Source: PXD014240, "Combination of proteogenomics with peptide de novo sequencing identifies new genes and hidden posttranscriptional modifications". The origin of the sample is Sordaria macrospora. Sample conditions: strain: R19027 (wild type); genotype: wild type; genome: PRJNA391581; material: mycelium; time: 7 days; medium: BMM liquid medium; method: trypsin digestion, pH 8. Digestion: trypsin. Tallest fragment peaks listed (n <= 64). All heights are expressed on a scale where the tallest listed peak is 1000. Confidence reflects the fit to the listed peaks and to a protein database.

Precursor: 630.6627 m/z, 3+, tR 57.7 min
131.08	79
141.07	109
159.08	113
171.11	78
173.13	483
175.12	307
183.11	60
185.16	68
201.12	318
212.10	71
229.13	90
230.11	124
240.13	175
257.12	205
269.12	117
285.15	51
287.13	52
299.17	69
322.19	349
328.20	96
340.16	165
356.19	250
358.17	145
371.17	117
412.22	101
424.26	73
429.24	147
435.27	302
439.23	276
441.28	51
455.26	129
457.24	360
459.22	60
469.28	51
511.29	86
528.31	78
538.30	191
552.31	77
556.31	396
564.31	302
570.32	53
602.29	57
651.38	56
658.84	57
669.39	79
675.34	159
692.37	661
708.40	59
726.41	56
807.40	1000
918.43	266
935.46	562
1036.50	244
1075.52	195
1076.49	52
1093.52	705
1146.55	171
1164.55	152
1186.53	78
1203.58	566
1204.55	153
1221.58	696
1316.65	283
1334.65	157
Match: VTGAGAVIGAGTQDQELFR - very high
Modified residues: none
Molecular formula: C81H132N24O28
Precursor error: +1.0 ppm
Bond coverage: 14 of 18
Source protein: Uncharacterized protein (SMACR_05790, A0A8S8ZEN5)
Order not fixed by the main ion series: V1-T2, G3-A6
Interpreted peaks: TG-CO internal 131.08; TG-H2O internal 141.07; TG internal 159.08; AV internal 171.11; a2 173.13; y1 175.12; b2-H2O 183.11; b2 201.12; TQ-H2O internal 212.10; TQ internal 230.11; b3-H2O 240.13; GAGA internal 257.12; GTQ-H2O internal 269.12; GTQ internal 287.13; AGAV internal 299.17; y2 322.19; AGTQ internal 358.17; a6 429.24; y3 435.27; b6-H2O 439.23; b6 457.24; y7-H2O++ 459.22; a7 528.31; b7-H2O 538.30; b7 556.31; y4 564.31; y11-H2O++ 602.29; b8-H2O 651.38; y12-H2O++ 658.84; b8 669.39; y5-NH3 675.34; y5 692.37; b9-H2O 708.40; b9 726.41; y6 807.40; y7-NH3 918.43; y7 935.46; y8 1036.50; y9-H2O 1075.52; y9-NH3 1076.49; y9 1093.52; y10-H2O 1146.55; y11-H2O 1203.58; y11-NH3 1204.55; y11 1221.58; y12-H2O 1316.65